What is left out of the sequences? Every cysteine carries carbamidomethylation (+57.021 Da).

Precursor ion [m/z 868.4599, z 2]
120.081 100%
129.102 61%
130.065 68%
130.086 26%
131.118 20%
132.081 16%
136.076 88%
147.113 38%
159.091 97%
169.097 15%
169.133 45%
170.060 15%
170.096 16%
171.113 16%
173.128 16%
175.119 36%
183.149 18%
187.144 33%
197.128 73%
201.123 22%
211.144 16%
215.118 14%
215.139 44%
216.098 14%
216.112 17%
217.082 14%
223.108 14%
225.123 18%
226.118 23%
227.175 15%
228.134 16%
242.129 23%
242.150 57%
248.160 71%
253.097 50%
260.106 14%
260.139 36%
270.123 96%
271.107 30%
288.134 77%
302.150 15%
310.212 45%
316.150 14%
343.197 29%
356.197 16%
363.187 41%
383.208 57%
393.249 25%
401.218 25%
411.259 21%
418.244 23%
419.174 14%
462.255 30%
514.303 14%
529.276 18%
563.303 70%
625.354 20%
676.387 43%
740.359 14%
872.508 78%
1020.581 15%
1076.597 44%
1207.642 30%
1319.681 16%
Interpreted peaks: 147.113 is y1, 248.160 is y2, 363.187 is y3, 462.255 is y4, 563.303 is y5, 676.387 is y6, 872.508 is y8, 1076.597 is y10, 1207.642 is y11, 288.134 is b2, 401.218 is b3, 529.276 is b4, 129.102 is y1-H2O, 130.086 is y1-NH3, 270.123 is b2-H2O, 383.208 is b3-H2O, 260.139 is a2, 169.133 is PV-CO internal, 173.128 is TV-CO internal, 187.144 is TL-CO internal, 197.128 is PV internal, 201.123 is TV internal, 215.139 is TL internal, 217.082 is DT internal, 242.150 is LQ internal, 260.106 is QM internal, 302.150 is GFP internal, 310.212 is PVI internal, 316.150 is TVD internal, 343.197 is TLQ internal, 411.259 is PVIT internal, 625.354 is PVITVD internal, 120.081 is imm F, 159.091 is imm W
Suggested sequence: WTLQMGFPVITVDTK [confident]
Modifications: none
Elemental formula: C81H126N18O22S
Intensity explained: 68%
Backbone bonds with an ion: 11 of 14
Observed mass: 1734.905 Da

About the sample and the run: Protease for the digest: trypsin. Acquisition details: instrument Q Exactive, fragmentation HCD.